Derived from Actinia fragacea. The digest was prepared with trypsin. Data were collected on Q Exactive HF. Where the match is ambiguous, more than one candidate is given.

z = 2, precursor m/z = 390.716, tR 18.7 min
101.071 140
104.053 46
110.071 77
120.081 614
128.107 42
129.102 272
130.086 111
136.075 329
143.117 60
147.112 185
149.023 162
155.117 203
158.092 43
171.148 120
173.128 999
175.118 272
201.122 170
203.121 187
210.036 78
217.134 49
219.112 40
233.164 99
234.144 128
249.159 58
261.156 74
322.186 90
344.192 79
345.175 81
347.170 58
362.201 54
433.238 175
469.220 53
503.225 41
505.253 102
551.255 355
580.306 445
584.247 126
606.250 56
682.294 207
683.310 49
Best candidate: SLFAQSK (very high, 99%)
Molecular formula: C35H57N9O11
Matched intensity: 54%
Backbone bonds with an ion: 5 of 6
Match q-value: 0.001
Source protein: Twinfilin (LOC116298198, A0A6P8I3L8)
Residues the ladder does not order: S1-L2
Peak annotations:
y1: 147.11
y2: 234.14
y3: 362.20
y4: 433.24
y5: 580.31
b2: 201.12
y1-H2O: 129.10
y1-NH3: 130.09
y3-H2O: 344.19
y3-NH3: 345.18
a2: 173.13
FA internal: 219.11
FAQ internal: 347.17
immonium Q: 101.07
immonium F: 120.08